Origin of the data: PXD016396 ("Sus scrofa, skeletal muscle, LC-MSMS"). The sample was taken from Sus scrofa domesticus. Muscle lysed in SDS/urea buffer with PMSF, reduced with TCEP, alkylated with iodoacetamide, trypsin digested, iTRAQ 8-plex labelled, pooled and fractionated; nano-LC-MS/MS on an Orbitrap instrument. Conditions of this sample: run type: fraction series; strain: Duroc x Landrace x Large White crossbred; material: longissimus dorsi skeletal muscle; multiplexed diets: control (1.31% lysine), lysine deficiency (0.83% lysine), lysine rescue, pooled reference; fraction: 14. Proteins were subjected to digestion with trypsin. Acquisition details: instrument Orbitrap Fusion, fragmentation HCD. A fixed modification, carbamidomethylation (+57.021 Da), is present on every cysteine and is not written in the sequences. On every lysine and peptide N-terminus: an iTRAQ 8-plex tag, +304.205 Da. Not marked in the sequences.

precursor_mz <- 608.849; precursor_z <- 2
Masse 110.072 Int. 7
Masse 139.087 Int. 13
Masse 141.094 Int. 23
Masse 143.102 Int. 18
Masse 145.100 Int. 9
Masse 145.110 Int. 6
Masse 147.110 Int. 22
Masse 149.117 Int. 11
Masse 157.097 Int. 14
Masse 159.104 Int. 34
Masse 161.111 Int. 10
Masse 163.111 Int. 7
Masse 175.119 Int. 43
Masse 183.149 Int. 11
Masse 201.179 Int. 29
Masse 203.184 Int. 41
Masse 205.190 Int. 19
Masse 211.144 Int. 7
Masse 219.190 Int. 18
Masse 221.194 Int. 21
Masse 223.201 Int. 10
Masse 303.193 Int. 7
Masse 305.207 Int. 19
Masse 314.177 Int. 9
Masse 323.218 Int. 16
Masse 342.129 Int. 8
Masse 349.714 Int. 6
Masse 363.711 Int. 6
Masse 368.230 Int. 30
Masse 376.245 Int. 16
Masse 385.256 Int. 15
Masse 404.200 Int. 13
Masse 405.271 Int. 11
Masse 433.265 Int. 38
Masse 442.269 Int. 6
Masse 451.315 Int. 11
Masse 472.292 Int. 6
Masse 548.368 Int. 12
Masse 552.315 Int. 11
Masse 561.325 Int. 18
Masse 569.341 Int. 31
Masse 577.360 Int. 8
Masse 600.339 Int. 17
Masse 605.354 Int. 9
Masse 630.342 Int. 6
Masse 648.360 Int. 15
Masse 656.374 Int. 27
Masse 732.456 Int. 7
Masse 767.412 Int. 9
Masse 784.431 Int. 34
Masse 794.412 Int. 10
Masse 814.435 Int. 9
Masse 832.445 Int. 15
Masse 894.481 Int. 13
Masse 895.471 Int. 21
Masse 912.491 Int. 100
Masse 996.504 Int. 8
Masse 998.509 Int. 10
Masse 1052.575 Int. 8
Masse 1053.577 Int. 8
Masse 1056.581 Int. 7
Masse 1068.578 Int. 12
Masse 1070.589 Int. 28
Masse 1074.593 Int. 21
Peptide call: QQSPSPIR
Confidence in the match: 99%
Mods: only the fixed ones
Monoisotopic mass: 1215.6878 Da
Bond coverage: 6 of 7
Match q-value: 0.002
Neutral mass: 1215.683 Da
Order not shown by the fragments: P6-I7
Annotated peaks:
Masse 110.072 Int. 7 ?
Masse 139.087 Int. 13 ?
Masse 141.094 Int. 23 ?
Masse 143.102 Int. 18 ?
Masse 145.100 Int. 9 ?
Masse 145.110 Int. 6 ?
Masse 147.110 Int. 22 ?
Masse 149.117 Int. 11 ?
Masse 157.097 Int. 14 ?
Masse 159.104 Int. 34 ?
Masse 161.111 Int. 10 ?
Masse 163.111 Int. 7 ?
Masse 175.119 Int. 43 y1
Masse 183.149 Int. 11 internal-PI-CO
Masse 201.179 Int. 29 ?
Masse 203.184 Int. 41 ?
Masse 205.190 Int. 19 ?
Masse 211.144 Int. 7 internal-PI
Masse 219.190 Int. 18 ?
Masse 221.194 Int. 21 ?
Masse 223.201 Int. 10 ?
Masse 303.193 Int. 7 ?
Masse 305.207 Int. 19 ?
Masse 314.177 Int. 9 ?
Masse 323.218 Int. 16 ?
Masse 342.129 Int. 8 ?
Masse 349.714 Int. 6 ?
Masse 363.711 Int. 6 ?
Masse 368.230 Int. 30 y3-NH3
Masse 376.245 Int. 16 ?
Masse 385.256 Int. 15 y3
Masse 404.200 Int. 13 ?
Masse 405.271 Int. 11 a1
Masse 433.265 Int. 38 b1
Masse 442.269 Int. 6 ?
Masse 451.315 Int. 11 ?
Masse 472.292 Int. 6 y4
Masse 548.368 Int. 12 ?
Masse 552.315 Int. 11 y5-NH3
Masse 561.325 Int. 18 b2
Masse 569.341 Int. 31 y5
Masse 577.360 Int. 8 ?
Masse 600.339 Int. 17 precursor-NH3^2
Masse 605.354 Int. 9 ?
Masse 630.342 Int. 6 b3-H2O
Masse 648.360 Int. 15 b3
Masse 656.374 Int. 27 y6
Masse 732.456 Int. 7 ?
Masse 767.412 Int. 9 y7-NH3
Masse 784.431 Int. 34 y7
Masse 794.412 Int. 10 ?
Masse 814.435 Int. 9 b5-H2O
Masse 832.445 Int. 15 b5
Masse 894.481 Int. 13 ?
Masse 895.471 Int. 21 ?
Masse 912.491 Int. 100 ?
Masse 996.504 Int. 8 ?
Masse 998.509 Int. 10 ?
Masse 1052.575 Int. 8 ?
Masse 1053.577 Int. 8 ?
Masse 1056.581 Int. 7 ?
Masse 1068.578 Int. 12 ?
Masse 1070.589 Int. 28 ?
Masse 1074.593 Int. 21 ?